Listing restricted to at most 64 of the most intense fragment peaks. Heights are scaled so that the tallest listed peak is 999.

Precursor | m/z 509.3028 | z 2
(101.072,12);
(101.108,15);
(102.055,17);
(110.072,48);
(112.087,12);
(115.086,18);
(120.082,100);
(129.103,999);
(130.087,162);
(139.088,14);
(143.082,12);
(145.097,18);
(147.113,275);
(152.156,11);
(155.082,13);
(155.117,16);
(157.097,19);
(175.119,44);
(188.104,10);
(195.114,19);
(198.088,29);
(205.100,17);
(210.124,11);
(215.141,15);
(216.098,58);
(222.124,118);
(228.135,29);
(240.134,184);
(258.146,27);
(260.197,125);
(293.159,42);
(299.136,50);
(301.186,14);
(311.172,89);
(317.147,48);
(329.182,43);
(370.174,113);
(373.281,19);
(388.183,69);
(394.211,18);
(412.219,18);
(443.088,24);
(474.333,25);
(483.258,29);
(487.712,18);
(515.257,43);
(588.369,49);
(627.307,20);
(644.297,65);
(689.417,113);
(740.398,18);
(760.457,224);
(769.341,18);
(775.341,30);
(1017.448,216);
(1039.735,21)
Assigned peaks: {"y(1)-H2O": 129.103, "y(1)": 147.113, "y(7)": 760.457, "b(2)-H2O": 240.134, "y(1)-NH3": 130.087, "y(2)": 260.197, "y(6)": 689.417, "b(3)-H2O": 311.172, "internal ATNT": 388.183, "internal TNT-H2O": 299.136, "y(5)": 588.369, "internal TNT": 317.147, "b(3)": 329.182, "b(2)": 258.146, "y(4)": 474.333, "b(6)-H2O": 627.307, "y(3)": 373.281, "b(4)-H2O": 412.219, "b(7)-H2O": 740.398, "a(1)": 102.055, "Imm-K": 101.108, "a(3)": 301.186}
What it could be:
* EKATNTILK, 99%
Modified residues: none; Explained intensity: 67%; Bonds covered: 7 of 8; Source protein: Uncharacterized protein (FUT82_10905, A0A0B7GVF9); Protein positions: 62-70; Observed mass: 1016.591 Da; Residues the ladder does not order: E1-K2

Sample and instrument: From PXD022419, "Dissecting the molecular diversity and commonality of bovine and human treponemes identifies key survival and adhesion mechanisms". Sample details: material: cell pellet. Protein cleavage by trypsin. Note that the instrument was Q Exactive.